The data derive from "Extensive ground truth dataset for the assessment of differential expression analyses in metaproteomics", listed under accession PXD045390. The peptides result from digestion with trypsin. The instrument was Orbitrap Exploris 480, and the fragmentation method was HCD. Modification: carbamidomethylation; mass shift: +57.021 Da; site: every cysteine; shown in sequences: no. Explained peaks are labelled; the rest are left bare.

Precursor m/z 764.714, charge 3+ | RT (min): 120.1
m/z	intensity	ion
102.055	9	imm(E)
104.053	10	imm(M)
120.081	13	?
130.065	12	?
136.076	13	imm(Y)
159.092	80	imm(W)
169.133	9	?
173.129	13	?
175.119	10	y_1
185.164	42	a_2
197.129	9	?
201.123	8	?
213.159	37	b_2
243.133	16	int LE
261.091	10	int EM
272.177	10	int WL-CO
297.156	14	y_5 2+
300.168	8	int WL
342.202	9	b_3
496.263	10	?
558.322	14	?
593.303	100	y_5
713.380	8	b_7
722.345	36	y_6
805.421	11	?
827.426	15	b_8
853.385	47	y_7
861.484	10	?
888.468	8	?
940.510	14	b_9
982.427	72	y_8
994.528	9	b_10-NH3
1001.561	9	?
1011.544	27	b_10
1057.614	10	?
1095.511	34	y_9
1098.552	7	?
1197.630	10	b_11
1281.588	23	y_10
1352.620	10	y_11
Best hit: VLETAAQNLAWLEMEPYTGR (65%); alternatively VIETAAQNLAWLEMEPYTGR (30%)
Observed mass: 2291.120 Da